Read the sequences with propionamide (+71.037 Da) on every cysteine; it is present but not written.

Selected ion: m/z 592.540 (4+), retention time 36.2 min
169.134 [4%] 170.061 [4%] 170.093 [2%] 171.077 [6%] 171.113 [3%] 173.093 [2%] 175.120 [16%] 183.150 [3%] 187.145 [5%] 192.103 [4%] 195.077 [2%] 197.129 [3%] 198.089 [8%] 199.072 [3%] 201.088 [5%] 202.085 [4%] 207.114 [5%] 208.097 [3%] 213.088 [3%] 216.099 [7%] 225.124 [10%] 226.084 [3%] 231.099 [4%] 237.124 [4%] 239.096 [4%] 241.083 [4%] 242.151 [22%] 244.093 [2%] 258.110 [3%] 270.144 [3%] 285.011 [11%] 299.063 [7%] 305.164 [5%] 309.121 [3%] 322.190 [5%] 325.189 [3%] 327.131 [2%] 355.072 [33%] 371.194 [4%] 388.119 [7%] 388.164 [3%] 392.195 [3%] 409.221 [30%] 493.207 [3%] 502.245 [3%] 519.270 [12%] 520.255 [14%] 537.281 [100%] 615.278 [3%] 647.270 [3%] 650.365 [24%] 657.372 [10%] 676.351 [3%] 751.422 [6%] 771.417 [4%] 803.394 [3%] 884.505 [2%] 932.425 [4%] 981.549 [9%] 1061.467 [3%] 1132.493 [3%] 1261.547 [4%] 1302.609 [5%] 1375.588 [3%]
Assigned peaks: 175.120: y1 +R, 322.190: y2 +F, 409.221: y3 +S, 537.281: y4 +Q, 650.365: y5 +L, 242.151: b2 +LQ, 371.194: b3 +E, 647.270: b5 +EM(+15.99), 1302.609: b10, 305.164: y2-NH3, 392.195: y3-NH3, 519.270: y4-H2O, 520.255: y4-NH3, 225.124: b2-NH3, 173.093: int EA-CO, 198.089: int NT-H2O, 201.088: int EA, 216.099: int NT, 226.084: int EN-H2O, 244.093: int EN, 258.110: int QE
Leading candidate: LQEEM(+15.99)LQREEAENTLQSFR [99%]
Calculated monoisotopic mass: 2366.1172 Da; Explained intensity: 58%; Backbone bonds with an ion: 9 of 18; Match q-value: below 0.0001; Source protein: Vimentin (VIM, P08670); Position in protein: 189-207; Stretches of unproven order: L1-Q2, E4-M5, L6-E10, A11-T14

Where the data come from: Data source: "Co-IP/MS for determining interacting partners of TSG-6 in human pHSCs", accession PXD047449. This one is from Homo sapiens. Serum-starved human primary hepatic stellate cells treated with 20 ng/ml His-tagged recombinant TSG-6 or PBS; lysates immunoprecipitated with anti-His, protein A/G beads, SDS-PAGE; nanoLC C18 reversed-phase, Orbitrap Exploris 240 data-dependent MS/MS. Sample conditions: material: primary hepatic stellate cells; treatment: recombinant His-tagged TSG-6; time: 2 h; extract: anti-His tag co-immunoprecipitation. enzyme=trypsin. Fragmented by HCD.